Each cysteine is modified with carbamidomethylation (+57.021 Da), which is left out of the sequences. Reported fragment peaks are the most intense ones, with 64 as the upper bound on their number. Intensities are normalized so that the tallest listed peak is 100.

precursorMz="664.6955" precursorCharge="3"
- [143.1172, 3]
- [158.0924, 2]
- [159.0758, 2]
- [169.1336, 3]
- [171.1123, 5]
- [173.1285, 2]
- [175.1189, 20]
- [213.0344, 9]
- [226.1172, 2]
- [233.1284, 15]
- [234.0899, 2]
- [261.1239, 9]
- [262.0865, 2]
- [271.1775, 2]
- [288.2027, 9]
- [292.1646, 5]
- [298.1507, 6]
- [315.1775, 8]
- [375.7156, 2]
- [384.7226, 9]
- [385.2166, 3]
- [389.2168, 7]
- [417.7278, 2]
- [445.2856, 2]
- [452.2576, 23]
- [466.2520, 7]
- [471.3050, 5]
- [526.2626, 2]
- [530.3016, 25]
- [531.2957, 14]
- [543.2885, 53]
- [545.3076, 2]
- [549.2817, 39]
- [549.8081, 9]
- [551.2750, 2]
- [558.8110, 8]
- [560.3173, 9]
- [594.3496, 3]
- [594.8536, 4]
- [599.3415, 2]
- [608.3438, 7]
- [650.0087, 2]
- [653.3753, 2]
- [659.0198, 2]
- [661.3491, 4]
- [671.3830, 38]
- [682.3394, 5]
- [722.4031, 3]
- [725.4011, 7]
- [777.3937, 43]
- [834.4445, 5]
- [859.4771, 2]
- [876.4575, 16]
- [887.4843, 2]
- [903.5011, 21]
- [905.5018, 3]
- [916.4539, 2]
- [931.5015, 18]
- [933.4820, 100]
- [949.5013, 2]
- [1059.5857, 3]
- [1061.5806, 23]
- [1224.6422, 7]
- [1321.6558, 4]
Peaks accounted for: 933.48 [y8], 543.29 [b5], 777.39 [y6], 549.28 [y4], 671.38 [b6], 530.30 [b9++], 1061.58 [y9], 903.50 [a8], 175.12 [y1], 931.50 [b8], 876.46 [y7], 233.13 [PY-CO internal], 531.30 [y9++], 549.81 [b10-H2O++], 288.20 [y2], 384.72 [b7++], 261.12 [PY internal], 315.18 [b3], 558.81 [b10++], 466.25 [b8++], 725.40 [y12++], 389.22 [KPY internal], 608.34 [b11++], 1224.64 [y10], 298.15 [b3-NH3], 292.16 [YK internal], 661.35 [y11++], 1059.59 [b9], 385.22 [RLD internal], 722.40 [b13++], 916.45 [y8-NH3], 545.31 [PYKGV internal], 271.18 [y2-NH3], 159.08 [b2], 659.02 [p-NH3+++], 375.72 [b7-H2O++], 234.09 [CT-CO internal], 526.26 [b5-NH3], 158.09 [b3++], 599.34 [b11-H2O++], 653.38 [b6-H2O], 262.09 [CT internal]
Hits:
* TGRLDKPYKGVIDCTLR: very strong, 99%
PTMs: only the fixed ones
Molecular formula: C86H146N26O26S
Theoretical neutral mass: 1991.0622 Da
Mass error: +1.2 ppm
Cleavages seen: 12 of 16
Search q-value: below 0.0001
Species: Dreissena polymorpha

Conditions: The sample was obtained from Dreissena polymorpha. Digest: trypsin. Source instrument: Q Exactive HF.